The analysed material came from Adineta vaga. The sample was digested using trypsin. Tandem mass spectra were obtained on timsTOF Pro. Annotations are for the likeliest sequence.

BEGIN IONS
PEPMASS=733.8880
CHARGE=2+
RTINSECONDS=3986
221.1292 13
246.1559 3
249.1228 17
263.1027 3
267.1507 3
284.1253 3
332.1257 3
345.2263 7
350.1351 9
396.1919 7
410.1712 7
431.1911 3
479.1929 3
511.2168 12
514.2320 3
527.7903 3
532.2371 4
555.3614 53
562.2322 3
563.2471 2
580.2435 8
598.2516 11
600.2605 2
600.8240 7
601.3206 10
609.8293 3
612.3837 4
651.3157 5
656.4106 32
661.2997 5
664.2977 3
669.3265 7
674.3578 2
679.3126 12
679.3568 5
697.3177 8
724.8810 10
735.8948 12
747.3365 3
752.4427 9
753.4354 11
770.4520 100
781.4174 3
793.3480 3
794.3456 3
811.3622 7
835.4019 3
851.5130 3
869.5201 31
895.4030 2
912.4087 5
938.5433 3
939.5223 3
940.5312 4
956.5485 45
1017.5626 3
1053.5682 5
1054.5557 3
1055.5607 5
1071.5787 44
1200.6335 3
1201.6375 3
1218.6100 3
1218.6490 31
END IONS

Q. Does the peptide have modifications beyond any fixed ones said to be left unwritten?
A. No, there is none to report.

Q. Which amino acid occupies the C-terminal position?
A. R, that is, arginine.

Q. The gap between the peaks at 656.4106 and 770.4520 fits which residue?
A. Gap of 114.0414 observed, consistent with residue mass 114.0429 for asparagine (N).

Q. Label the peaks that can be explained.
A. 221.1292 -> a2; 246.1559 -> y2; 249.1228 -> b2; 263.1027 -> FD internal; 332.1257 -> FDS-H2O internal; 345.2263 -> y3; 350.1351 -> FDS internal; 396.1919 -> b3; 410.1712 -> FFD internal; 511.2168 -> b4; 555.3614 -> y5; 580.2435 -> b5-H2O; 598.2516 -> b5; 600.8240 -> y11-H2O²⁺; 601.3206 -> y11-NH3²⁺; 609.8293 -> y11²⁺; 656.4106 -> y6; 669.3265 -> a6; 674.3578 -> y12-H2O²⁺; 679.3126 -> b6-H2O; 697.3177 -> b6; 724.8810 -> prec-H2O²⁺; 752.4427 -> y7-H2O; 770.4520 -> y7; 793.3480 -> b7-H2O; 811.3622 -> b7; 851.5130 -> y8-H2O; 869.5201 -> y8; 912.4087 -> b8; 938.5433 -> y9-H2O; 939.5223 -> y9-NH3; 940.5312 -> y9-NH3 13C; 956.5485 -> y9; 1053.5682 -> y10-H2O; 1054.5557 -> y10-NH3; 1071.5787 -> y10; 1200.6335 -> y11-H2O; 1201.6375 -> y11-H2O 13C; 1218.6490 -> y11

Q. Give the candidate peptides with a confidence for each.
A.
1) TFFDSVNTPIVAR	99%

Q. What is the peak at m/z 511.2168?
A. m/z: 511.2168 | Ion: b4 | Description: the first 4 residues (TFFD), charge 1+